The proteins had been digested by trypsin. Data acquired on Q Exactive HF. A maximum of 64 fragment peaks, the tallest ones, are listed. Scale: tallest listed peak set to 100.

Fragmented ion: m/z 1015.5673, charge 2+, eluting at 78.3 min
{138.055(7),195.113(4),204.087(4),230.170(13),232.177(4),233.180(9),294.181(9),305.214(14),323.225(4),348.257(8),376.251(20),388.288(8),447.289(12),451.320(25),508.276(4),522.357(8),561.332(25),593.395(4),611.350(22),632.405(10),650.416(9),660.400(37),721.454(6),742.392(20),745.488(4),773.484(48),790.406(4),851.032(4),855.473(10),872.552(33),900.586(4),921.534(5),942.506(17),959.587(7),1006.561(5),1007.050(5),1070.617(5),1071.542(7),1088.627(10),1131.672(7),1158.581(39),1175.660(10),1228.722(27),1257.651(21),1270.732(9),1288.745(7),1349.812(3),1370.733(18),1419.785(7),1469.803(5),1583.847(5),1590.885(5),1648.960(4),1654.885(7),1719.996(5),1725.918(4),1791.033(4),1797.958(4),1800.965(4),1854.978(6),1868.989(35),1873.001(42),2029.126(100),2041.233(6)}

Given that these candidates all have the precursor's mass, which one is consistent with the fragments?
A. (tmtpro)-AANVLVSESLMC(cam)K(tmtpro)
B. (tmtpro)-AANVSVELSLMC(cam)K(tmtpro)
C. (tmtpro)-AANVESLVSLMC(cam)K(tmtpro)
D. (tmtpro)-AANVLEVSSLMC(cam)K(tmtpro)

Option A.

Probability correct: 0.99
Fragment annotation: {"773.484": "b5", "1158.581": "y7", "660.400": "b4", "872.552": "b6", "451.320": "y1", "561.332": "b3", "611.350": "y2", "1257.651": "y8", "742.392": "y3", "376.251": "b1", "1370.733": "y9", "942.506": "y5", "305.214": "cleaved tag", "447.289": "b2", "1088.627": "b8", "632.405": "a4", "1175.660": "b9", "855.473": "y4", "1270.732": "b10-18", "348.257": "a1", "1071.542": "y6", "1419.785": "b11", "1654.885": "y12", "959.587": "b7", "1288.745": "b10", "1583.847": "y11", "1007.050": "precursor-17^2+", "1070.617": "b8-18", "1006.561": "precursor-18^2+", "1469.803": "y10", "745.488": "a5"}